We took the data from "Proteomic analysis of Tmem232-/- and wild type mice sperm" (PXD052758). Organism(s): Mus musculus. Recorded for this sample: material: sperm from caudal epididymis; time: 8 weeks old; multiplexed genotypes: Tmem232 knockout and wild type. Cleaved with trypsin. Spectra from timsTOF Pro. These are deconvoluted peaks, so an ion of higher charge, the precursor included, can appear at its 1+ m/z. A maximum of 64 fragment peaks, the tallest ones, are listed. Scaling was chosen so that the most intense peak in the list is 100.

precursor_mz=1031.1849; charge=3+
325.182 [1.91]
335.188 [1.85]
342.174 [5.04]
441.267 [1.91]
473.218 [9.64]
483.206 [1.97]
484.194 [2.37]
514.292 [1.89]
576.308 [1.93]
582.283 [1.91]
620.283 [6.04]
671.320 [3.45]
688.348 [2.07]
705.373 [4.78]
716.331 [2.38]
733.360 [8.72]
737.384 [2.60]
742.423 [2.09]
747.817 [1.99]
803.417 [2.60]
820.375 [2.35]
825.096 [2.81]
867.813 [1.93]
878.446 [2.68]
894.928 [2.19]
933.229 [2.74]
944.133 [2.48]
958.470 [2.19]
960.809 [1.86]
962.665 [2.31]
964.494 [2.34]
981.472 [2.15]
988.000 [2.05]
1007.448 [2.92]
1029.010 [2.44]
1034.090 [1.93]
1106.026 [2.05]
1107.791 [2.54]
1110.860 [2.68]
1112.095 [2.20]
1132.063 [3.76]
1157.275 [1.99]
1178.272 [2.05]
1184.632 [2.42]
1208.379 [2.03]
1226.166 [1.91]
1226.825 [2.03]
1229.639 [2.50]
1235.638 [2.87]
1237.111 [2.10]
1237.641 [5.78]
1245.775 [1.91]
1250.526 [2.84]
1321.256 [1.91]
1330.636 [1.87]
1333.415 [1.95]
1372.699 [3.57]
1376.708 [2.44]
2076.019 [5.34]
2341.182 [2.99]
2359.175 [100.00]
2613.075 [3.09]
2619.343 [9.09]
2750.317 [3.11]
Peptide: NNLMFIPSVGPGYIDTSIRPWNTQNTR (confidence 0.90)
Molecular formula: C137H211N39O41S
Intensity explained: 58%
Bonds covered: 9 of 26
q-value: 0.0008
Protein: Glycoprotein endo-alpha-1,2-mannosidase (Manea, Q6NXH2)
Residues: 348-374
Stretches of unproven order: N1-L3, P7-D15, S17-R19, P20-W21, T23-R27
Annotated peaks: 1372.699 = y11, 737.384 = y12++, 2619.343 = y23, 2750.317 = y24, 342.174 = b3, 473.218 = b4, 620.283 = b5, 733.360 = b6, 2076.019 = b19, 2359.175 = b21, 1237.111 = b22++, 716.331 = b6-NH3, 2341.182 = b21-H2O, 705.373 = a6